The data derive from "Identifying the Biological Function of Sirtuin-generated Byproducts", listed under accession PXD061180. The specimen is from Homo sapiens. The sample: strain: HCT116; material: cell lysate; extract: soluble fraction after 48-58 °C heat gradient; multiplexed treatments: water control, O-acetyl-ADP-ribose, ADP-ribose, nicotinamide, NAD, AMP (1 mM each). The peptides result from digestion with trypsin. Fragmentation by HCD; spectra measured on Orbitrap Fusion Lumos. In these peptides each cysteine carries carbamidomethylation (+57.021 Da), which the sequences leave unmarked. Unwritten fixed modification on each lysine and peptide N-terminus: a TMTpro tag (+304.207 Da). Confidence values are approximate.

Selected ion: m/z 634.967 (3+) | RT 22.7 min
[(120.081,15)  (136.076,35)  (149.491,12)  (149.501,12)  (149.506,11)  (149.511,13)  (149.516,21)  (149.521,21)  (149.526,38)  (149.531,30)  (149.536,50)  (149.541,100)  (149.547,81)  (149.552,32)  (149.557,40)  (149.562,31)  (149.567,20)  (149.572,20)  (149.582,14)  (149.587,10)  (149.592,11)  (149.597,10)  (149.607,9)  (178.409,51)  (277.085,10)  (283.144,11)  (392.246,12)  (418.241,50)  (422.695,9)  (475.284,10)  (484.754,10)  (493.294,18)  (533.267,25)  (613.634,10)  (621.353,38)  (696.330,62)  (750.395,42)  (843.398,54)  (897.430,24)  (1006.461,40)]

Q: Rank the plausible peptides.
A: STQEM[+15.9949]YFYDGVSR [0.99]

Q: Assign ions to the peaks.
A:
  120.081 F immonium
  136.076 Y immonium
  392.246 b1
  418.241 y4
  475.284 b2-H2O
  493.294 b2
  533.267 y5
  613.634 precursor-CH4SO 3+
  621.353 b3
  696.330 y6
  750.395 b4
  843.398 y7
  897.430 b5
  1006.461 y8

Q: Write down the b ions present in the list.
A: b1, b2, b3, b4 and b5.